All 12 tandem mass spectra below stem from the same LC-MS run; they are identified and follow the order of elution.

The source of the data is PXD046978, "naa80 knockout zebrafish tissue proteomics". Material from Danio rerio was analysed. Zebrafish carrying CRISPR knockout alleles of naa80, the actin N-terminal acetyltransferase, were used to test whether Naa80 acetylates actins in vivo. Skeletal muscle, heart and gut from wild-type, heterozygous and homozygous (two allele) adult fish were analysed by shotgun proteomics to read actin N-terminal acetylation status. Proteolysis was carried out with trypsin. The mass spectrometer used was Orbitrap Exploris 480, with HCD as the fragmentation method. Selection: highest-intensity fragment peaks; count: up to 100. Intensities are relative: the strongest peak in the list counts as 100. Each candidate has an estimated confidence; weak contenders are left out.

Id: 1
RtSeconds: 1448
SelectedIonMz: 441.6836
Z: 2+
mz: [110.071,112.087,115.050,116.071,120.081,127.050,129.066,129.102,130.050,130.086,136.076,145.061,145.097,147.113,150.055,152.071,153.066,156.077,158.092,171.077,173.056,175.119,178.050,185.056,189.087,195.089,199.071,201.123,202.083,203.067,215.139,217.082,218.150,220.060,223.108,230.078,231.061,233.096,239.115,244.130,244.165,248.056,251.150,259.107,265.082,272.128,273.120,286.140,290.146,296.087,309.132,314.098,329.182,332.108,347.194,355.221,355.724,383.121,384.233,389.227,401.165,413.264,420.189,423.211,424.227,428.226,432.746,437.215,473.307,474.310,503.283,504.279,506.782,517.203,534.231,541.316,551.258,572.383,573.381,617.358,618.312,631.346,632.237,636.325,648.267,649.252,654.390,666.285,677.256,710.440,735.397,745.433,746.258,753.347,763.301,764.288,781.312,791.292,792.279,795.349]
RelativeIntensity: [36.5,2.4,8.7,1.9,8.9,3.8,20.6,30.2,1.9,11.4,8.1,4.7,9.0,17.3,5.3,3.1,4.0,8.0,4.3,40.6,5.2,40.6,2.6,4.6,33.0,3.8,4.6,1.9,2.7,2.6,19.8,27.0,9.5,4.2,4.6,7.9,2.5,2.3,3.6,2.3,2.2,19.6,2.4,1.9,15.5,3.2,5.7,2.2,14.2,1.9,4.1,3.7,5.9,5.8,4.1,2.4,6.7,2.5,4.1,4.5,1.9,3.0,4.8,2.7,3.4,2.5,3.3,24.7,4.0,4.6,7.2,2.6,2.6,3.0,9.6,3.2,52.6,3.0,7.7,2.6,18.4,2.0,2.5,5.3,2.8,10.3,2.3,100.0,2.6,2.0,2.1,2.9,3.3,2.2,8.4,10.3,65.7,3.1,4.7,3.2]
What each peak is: 175.12 (y1 +R), 290.15 (y2 +D), 437.22 (y3 +F), 551.26 (y4 +N), 666.29 (y5 +D), 781.31 (y6 +D), 217.08 (b2 +TD), 332.11 (b3 +D), 158.09 (y1-NH3), 273.12 (y2-NH3), 420.19 (y3-NH3), 534.23 (y4-NH3), 649.25 (y5-NH3), 763.30 (y6-H2O), 764.29 (y6-NH3), 199.07 (b2-H2O), 314.10 (b3-H2O), 189.09 (a2), 202.08 (int DN-CO), 203.07 (int DD-CO), 230.08 (int DN), 231.06 (int DD), 112.09 (imm(R-NH3)), 120.08 (imm(F))
Top hit: TDDNFDR
Match probability: 0.99

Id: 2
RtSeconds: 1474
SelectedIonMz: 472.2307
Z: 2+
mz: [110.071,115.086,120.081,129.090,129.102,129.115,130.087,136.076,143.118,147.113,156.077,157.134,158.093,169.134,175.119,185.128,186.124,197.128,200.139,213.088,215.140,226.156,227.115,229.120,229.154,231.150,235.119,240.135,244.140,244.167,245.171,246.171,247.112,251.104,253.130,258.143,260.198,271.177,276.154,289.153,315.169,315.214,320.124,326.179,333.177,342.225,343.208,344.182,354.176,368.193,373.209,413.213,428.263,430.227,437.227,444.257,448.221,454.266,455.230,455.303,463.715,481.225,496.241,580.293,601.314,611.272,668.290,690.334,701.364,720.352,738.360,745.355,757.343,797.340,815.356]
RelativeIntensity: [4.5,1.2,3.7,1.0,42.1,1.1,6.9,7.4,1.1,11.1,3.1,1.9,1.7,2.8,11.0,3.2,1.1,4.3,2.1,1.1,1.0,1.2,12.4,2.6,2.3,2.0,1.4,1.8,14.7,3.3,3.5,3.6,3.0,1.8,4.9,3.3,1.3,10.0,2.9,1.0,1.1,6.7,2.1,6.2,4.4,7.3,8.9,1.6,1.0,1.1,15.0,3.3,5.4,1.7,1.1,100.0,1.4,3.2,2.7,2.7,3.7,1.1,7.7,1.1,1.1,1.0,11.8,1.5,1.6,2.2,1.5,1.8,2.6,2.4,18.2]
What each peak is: 147.11 (y1 +K), 276.15 (y2 +E), 333.18 (y3 +G), 496.24 (y4 +Y), 668.29 (y6 +GD), 815.36 (y7 +F), 448.22 (b4), 797.34 (b7 +YGE), 129.10 (y1-H2O), 130.09 (y1-NH3), 258.14 (y2-H2O), 315.17 (y3-H2O), 463.72 (parent-NH3²⁺), 320.12 (int FGD), 120.08 (imm(F)), 136.08 (imm(Y))
Top hit: KFGDYGEK
Match probability: 0.99

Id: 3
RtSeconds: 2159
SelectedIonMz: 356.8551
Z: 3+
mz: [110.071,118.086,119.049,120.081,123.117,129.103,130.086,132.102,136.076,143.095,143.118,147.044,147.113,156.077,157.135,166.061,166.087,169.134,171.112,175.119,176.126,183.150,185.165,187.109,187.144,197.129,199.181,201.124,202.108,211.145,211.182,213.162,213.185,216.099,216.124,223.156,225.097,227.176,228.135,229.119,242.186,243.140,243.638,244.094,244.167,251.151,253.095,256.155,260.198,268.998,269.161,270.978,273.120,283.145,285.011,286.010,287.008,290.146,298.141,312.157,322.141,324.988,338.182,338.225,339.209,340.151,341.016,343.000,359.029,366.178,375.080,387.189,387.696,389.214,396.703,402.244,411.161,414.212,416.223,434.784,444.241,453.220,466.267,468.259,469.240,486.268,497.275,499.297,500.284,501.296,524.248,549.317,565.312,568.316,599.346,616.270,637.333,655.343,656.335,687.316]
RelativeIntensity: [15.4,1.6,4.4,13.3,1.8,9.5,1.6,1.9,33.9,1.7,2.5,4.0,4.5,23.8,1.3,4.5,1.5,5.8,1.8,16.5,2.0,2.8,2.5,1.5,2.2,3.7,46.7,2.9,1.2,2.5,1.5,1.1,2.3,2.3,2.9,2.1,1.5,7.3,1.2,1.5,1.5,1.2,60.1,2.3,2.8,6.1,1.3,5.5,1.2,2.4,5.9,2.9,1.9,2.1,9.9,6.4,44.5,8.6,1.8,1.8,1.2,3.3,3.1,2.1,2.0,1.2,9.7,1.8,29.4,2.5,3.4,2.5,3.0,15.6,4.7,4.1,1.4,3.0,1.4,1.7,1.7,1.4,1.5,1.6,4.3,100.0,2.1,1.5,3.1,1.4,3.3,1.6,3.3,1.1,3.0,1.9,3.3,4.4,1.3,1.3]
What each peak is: 156.08 (y1 +H), 269.16 (y2 +I), 497.28 (y4 +DI), 568.32 (y5 +A), 655.34 (y6 +S), 396.70 (y7²⁺ +H), 414.21 (b3 +YIH), 687.32 (b6 +SAD), 251.15 (y2-H2O), 637.33 (y6-H2O), 387.70 (y7-H2O²⁺), 444.24 (y8-H2O²⁺), 110.07 (imm(H)), 136.08 (imm(Y))
Top hit: YIHSADIIH
Match probability: 0.95

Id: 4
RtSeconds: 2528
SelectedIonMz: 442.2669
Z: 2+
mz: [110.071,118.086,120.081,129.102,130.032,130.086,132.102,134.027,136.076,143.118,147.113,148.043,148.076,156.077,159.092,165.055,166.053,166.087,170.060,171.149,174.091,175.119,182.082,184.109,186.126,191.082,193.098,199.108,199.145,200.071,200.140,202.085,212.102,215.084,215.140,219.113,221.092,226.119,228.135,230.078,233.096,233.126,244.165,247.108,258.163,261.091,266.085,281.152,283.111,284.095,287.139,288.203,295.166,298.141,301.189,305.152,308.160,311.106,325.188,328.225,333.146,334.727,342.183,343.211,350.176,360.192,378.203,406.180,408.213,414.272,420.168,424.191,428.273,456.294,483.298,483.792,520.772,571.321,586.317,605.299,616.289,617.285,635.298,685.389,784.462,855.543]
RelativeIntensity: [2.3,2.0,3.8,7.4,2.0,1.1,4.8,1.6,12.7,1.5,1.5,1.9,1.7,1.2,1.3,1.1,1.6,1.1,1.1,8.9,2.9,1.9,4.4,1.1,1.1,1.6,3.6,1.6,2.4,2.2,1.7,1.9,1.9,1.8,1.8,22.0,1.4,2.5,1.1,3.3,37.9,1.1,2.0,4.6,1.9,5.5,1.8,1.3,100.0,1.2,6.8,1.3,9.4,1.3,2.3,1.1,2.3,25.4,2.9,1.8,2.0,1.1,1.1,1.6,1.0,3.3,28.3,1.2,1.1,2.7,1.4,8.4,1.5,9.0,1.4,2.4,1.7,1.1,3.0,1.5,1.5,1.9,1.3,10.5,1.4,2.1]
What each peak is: 147.11 (y1 +K), 244.17 (y2 +P), 301.19 (y3 +G), 414.27 (y4 +I), 586.32 (y6 +GD), 685.39 (y7 +V), 784.46 (y8 +V), 199.15 (b2 +VV), 129.10 (y1-H2O), 130.09 (y1-NH3), 171.15 (a2)
Top hit: VVVGDIGPK
Match probability: 0.90

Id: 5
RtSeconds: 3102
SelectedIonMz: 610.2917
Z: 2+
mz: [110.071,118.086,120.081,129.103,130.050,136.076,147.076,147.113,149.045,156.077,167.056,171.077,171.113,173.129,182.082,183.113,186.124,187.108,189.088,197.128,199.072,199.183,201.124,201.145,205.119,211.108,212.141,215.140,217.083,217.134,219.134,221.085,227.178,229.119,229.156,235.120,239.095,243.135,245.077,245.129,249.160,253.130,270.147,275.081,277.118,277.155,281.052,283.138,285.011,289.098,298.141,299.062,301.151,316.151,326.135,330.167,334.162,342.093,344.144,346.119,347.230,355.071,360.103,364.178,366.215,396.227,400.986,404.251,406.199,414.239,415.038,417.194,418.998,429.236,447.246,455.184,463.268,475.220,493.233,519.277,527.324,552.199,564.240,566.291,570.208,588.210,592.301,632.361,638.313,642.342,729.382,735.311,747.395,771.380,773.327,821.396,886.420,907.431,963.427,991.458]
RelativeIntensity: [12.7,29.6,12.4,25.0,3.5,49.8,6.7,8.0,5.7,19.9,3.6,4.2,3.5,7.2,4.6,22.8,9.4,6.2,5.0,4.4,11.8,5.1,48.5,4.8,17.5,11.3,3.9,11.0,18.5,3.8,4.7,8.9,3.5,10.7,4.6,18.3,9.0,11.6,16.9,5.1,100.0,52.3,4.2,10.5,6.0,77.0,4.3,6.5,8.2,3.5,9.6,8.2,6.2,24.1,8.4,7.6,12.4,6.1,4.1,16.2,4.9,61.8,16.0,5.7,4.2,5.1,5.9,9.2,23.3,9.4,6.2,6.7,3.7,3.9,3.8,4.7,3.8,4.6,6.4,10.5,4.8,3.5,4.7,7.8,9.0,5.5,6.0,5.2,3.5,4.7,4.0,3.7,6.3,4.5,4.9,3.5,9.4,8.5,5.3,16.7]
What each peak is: 219.13 (y2 +LS), 347.23 (y3 +K), 404.25 (y4 +G), 519.28 (y5 +D), 632.36 (y6 +L), 747.40 (y7 +D), 991.46 (y9 +DE), 229.12 (b2 +EV), 344.14 (b3 +D), 588.21 (b5 +ED), 729.38 (y7-H2O), 211.11 (b2-H2O), 326.14 (b3-H2O), 455.18 (b4-H2O), 570.21 (b5-H2O), 201.12 (a2), 316.15 (a3)
Top hit: EVDEDLDGKLS
Match probability: 0.95

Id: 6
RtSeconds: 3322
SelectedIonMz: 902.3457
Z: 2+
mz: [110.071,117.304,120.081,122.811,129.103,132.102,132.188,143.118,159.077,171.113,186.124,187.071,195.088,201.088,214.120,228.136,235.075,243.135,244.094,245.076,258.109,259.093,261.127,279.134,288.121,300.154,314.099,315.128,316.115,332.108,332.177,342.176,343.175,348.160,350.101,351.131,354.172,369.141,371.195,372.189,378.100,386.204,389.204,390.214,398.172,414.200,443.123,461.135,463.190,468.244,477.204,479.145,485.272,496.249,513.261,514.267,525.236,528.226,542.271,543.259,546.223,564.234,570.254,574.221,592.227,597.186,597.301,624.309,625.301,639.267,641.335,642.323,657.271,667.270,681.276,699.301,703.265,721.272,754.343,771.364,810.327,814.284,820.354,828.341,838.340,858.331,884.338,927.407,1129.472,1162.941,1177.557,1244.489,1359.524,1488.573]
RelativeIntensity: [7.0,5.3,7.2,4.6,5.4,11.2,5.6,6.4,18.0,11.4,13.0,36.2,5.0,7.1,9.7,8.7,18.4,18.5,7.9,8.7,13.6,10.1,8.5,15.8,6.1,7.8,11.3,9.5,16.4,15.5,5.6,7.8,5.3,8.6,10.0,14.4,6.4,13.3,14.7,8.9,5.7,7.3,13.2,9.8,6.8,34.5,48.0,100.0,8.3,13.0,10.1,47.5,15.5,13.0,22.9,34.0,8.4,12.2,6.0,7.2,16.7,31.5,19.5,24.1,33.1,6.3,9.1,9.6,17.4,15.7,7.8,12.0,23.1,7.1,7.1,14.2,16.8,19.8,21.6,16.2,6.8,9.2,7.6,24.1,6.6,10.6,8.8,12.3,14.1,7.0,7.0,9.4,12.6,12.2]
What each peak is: 132.10 (y1 +L), 570.25 (y5), 699.30 (y6 +E), 828.34 (y7 +E), 927.41 (y8 +V), 1129.47 (y10 +SD), 1244.49 (y11 +D), 1359.52 (y12 +D), 1488.57 (y13 +E), 187.07 (b2 +DA), 316.12 (b3 +E), 243.14 (y2-H2O), 810.33 (y7-H2O), 159.08 (a2), 288.12 (a3), 110.07 (imm(H))
Top hit: DAEEDDSDVEEGHDEL
Match probability: 0.90

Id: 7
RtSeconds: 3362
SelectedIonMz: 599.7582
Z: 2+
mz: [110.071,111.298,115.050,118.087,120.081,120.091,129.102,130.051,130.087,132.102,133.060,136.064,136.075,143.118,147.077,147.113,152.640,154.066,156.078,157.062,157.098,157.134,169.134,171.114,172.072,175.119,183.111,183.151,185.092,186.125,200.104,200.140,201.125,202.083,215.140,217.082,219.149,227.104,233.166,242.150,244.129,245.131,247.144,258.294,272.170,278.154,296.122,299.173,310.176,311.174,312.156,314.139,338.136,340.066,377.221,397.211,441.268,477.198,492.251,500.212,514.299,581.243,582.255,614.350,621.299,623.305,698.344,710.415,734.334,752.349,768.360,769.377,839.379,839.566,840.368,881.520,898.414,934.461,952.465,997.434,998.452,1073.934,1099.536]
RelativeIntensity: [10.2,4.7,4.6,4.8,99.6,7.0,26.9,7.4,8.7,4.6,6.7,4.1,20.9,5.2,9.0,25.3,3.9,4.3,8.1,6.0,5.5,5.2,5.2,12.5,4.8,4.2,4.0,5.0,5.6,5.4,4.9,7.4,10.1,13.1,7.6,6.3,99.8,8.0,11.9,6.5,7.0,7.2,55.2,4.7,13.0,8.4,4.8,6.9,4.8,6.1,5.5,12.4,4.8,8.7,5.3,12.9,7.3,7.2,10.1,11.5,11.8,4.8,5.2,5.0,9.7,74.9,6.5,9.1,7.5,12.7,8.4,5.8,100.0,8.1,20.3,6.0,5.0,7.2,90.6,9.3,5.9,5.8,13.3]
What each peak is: 147.11 (y1 +K), 278.15 (y2 +M), 377.22 (y3 +V), 492.25 (y4 +D), 621.30 (y5 +E), 768.36 (y6 +F), 997.43 (y8 +DN), 202.08 (b2 +SN), 129.10 (y1-H2O), 130.09 (y1-NH3), 120.08 (imm(F))
Top hit: SNDNFEDVMK
Match probability: 0.95

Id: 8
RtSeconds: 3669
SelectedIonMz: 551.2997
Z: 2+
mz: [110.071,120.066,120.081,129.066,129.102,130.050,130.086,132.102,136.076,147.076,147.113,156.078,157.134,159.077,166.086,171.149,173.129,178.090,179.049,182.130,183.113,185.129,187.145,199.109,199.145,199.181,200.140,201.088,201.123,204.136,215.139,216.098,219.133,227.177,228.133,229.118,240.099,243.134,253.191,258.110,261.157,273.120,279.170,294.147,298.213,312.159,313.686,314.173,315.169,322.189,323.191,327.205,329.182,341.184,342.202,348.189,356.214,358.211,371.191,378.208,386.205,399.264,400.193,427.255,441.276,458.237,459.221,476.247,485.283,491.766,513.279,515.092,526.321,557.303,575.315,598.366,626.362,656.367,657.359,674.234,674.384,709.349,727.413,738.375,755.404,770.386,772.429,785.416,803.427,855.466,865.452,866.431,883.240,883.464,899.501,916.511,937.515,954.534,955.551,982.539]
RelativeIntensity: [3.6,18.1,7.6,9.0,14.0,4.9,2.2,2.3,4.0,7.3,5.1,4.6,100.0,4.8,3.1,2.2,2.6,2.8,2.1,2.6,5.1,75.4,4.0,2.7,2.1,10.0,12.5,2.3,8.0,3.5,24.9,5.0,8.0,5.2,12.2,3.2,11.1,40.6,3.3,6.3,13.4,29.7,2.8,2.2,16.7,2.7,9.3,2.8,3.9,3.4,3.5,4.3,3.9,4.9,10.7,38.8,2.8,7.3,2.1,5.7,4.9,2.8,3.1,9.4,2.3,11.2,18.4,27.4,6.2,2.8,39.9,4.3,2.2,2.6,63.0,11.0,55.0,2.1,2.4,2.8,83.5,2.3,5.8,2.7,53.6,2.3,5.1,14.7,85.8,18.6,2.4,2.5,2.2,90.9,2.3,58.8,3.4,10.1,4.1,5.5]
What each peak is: 120.07 (y1 +T), 219.13 (y2 +V), 400.19 (b3 +REN), 513.28 (b4 +L), 626.36 (b5 +L), 313.69 (b5²⁺), 755.40 (b6 +E), 378.21 (b6²⁺), 883.46 (b7 +Q), 982.54 (b8 +V), 491.77 (b8²⁺), 201.12 (y2-H2O), 329.18 (y3-H2O), 738.38 (b6-NH3), 865.45 (b7-H2O), 866.43 (b7-NH3), 485.28 (a4), 598.37 (a5), 727.41 (a6), 855.47 (a7), 954.53 (a8), 371.19 (int LEQ)
Top hit: RENLLEQVT
Match probability: 0.98

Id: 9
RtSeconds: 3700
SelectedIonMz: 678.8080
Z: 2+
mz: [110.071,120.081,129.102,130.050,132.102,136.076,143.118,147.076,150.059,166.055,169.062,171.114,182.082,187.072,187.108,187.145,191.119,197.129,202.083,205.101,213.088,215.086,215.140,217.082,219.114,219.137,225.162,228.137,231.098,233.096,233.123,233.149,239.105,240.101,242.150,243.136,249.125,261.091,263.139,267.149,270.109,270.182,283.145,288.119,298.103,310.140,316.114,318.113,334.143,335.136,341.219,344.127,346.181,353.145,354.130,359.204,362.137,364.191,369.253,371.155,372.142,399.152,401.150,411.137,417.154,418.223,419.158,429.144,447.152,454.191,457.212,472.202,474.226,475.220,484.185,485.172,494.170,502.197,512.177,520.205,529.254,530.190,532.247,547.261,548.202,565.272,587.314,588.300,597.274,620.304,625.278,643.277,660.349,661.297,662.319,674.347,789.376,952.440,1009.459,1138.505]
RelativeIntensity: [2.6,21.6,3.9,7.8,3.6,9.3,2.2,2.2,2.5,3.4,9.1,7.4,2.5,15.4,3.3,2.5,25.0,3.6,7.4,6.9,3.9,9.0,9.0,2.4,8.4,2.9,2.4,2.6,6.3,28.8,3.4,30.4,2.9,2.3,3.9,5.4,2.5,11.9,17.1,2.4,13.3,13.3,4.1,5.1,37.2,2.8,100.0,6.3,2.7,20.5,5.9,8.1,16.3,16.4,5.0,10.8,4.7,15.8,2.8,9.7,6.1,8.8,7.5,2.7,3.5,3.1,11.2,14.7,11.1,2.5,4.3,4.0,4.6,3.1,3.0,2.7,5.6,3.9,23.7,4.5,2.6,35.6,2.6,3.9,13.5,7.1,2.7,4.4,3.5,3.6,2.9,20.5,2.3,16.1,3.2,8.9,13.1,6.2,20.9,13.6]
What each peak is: 359.20 (y3 +SPR), 474.23 (y4 +D), 587.31 (y5 +I), 674.35 (y6 +S), 789.38 (y7 +D), 952.44 (y8 +Y), 1009.46 (y9 +G), 1138.51 (y10 +E), 219.11 (b2 +AF), 191.12 (a2), 120.08 (imm(F)), 136.08 (imm(Y))
Top hit: AFEGYDSIDSPR
Match probability: 0.99

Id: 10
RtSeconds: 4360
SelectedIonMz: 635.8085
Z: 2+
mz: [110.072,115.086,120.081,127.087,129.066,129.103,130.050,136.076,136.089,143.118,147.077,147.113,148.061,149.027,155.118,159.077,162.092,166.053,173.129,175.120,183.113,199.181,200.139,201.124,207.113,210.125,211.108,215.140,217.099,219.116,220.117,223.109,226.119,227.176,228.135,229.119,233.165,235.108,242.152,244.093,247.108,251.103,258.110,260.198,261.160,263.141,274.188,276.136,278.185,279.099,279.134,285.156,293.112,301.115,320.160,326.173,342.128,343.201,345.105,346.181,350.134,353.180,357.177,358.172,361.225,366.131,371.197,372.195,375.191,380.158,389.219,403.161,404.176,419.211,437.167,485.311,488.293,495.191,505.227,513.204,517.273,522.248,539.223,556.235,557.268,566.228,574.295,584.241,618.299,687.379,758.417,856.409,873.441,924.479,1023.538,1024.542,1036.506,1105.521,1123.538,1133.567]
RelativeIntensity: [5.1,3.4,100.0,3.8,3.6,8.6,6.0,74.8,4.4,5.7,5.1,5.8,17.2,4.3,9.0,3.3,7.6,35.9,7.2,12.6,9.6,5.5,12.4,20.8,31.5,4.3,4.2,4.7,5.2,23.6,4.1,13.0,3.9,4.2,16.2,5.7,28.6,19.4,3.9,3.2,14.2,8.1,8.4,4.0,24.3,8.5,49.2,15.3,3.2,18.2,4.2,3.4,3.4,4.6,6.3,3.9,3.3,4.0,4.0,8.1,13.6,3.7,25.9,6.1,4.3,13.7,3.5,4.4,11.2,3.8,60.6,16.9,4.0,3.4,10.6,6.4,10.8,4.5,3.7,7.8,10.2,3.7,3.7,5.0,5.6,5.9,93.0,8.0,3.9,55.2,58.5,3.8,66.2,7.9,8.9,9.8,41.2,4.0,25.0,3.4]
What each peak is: 175.12 (y1 +R), 274.19 (y2 +V), 389.22 (y3 +N(+0.98)), 517.27 (y4 +Q), 574.30 (y5 +G), 687.38 (y6 +I), 758.42 (y7 +A), 873.44 (y8 +D), 1036.51 (y9 +Y), 1123.54 (y10 +S), 235.11 (b2 +FS), 513.20 (b4 +YD), 584.24 (b5 +A), 557.27 (y5-NH3), 279.13 (y5-NH3²⁺), 371.20 (y7-NH3²⁺), 856.41 (y8-NH3), 1105.52 (y10-H2O), 217.10 (b2-H2O), 380.16 (b3-H2O), 495.19 (b4-H2O), 566.23 (b5-H2O), 207.11 (a2), 223.11 (int SY-CO), 242.15 (int AIG), 244.09 (int QN(+0.98)), 251.10 (int SY), 279.10 (int YD), 301.12 (int GQN(+0.98)), 350.13 (int YDA), 357.18 (int DAIG), 366.13 (int SYD), 437.17 (int SYDA), 120.08 (imm(F)), 136.08 (imm(Y))
Top hit: FSYDAIGQN(+0.98)VR
Match probability: 0.98

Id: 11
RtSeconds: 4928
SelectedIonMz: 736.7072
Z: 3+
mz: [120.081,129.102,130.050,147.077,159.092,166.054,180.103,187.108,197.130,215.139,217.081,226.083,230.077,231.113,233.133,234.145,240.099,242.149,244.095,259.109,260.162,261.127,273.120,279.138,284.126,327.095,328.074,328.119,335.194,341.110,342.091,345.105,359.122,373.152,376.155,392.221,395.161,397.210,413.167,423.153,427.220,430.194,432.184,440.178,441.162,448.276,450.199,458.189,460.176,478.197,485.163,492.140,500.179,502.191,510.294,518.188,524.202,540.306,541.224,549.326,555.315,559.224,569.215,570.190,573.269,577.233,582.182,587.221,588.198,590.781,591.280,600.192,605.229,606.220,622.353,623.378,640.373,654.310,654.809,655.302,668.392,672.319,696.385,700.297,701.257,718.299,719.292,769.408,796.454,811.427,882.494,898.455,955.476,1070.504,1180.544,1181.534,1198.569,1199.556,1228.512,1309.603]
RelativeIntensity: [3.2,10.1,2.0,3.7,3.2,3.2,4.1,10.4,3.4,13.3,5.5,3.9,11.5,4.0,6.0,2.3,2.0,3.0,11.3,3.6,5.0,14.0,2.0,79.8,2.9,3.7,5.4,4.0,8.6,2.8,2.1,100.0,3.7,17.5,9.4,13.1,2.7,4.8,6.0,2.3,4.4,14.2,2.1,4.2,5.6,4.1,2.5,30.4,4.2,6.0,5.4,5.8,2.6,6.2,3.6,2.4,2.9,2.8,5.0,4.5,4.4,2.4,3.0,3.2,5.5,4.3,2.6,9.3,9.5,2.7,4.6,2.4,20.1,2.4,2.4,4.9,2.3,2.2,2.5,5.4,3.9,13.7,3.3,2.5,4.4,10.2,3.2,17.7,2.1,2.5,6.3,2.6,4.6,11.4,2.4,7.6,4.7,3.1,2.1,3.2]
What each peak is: 234.15 (y2 +SK), 335.19 (y3 +T), 448.28 (y4 +I), 549.33 (y5 +T), 696.39 (y6 +F), 811.43 (y7 +D), 898.46 (y8 +S), 955.48 (y9 +G), 1070.50 (y10 +N(+0.98)), 1198.57 (y11 +Q), 640.37 (b6), 769.41 (b7 +E), 882.49 (b8 +I), 129.10 (y1-H2O), 159.09 (y3-H2O²⁺), 397.21 (y7-H2O²⁺), 1180.54 (y11-H2O), 1181.53 (y11-NH3), 590.78 (y11-H2O²⁺), 591.28 (y11-NH3²⁺), 1309.60 (y12-NH3), 654.81 (y12-H2O²⁺), 655.30 (y12-NH3²⁺), 622.35 (b6-H2O), 187.11 (a2), 120.08 (imm(F))
Top hit: DVKPVTEIQQN(+0.98)GSDFTITSK
Match probability: 0.99

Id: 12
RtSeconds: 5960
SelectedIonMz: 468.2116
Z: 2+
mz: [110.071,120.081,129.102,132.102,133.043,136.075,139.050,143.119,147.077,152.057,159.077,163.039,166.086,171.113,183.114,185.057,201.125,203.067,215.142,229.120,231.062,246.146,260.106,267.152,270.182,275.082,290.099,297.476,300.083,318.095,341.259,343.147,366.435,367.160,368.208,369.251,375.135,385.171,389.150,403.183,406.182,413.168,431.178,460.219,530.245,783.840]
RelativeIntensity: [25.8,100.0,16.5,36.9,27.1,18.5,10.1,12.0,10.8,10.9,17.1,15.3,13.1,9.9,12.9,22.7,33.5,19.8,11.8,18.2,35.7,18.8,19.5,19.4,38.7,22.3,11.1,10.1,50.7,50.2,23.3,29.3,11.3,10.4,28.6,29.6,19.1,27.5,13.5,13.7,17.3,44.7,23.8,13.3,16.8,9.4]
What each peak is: 132.10 (y1 +I), 246.15 (y2 +N), 406.18 (y3 +C(+57.02)), 231.06 (b2 +DD), 318.10 (b3 +S), 431.18 (b4 +I), 530.25 (b5 +V), 229.12 (y2-NH3), 389.15 (y3-NH3), 300.08 (b3-H2O), 413.17 (b4-H2O), 203.07 (a2), 290.10 (a3), 403.18 (a4), 133.04 (imm(C(cam)))
Top hit: DDSIVC(+57.02)NI
Match probability: 0.99